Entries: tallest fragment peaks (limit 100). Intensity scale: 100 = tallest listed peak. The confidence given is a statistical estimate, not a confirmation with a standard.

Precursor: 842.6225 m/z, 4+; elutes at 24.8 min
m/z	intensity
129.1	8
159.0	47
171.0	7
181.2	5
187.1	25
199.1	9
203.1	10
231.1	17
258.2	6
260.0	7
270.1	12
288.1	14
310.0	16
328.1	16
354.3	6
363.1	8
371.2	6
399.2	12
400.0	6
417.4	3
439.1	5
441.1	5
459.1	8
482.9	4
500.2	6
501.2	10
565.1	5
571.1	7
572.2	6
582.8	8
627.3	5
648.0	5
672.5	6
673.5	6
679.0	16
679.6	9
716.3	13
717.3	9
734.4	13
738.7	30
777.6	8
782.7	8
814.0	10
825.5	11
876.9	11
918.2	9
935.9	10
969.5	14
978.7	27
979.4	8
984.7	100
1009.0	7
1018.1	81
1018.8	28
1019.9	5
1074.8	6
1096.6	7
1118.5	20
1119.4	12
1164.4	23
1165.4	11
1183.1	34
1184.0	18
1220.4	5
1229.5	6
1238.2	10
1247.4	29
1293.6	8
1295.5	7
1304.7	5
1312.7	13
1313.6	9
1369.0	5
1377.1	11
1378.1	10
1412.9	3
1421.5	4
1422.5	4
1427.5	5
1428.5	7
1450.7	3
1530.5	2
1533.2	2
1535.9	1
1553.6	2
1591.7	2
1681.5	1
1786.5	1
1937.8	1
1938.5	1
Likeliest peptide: SVTEPTEMQESNPGQAEMKEPETEHAHSEK 99%
Theoretical neutral mass: 3366.4616 Da
Cleavages seen: 18 of 29
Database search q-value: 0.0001
Neutral mass: 3366.461 Da
Residues whose order the peaks leave open: S1-V2, S11-N12, G14-Q15, A16-M18, P21-H25, S28-K30
Fragment ions:
129.1,y1-H2O
159.0,a2
187.1,b2
258.2,y2-H2O
260.0,a3
270.1,b3-H2O
288.1,b3
363.1,y3
399.2,b4-H2O
417.4,b4
500.2,y4
571.1,y5
582.8,y10++
679.0,y18+++
876.9,y15++
969.5,y17++
984.7,y26+++
1009.0,y18-H2O++
1018.1,y18++
1118.5,y20++
1164.4,y10
1165.4,y10 isotope
1183.1,y21++
1238.2,y22-H2O++
1247.4,y22++
1293.6,y11
1312.7,y23++
1377.1,y24++
1421.5,y12
1422.5,y12 isotope
1427.5,y25++
1937.8,y17

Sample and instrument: Source organism: Xenopus laevis. Experimental condition: material: egg extract; extract: biotinylated H3.3 N-terminal tail peptide pull-down, streptavidin beads. The proteins had been digested by trypsin. Recorded with HCD fragmentation (instrument: Orbitrap Fusion). Expect fragment mass errors of up to 0.5 m/z.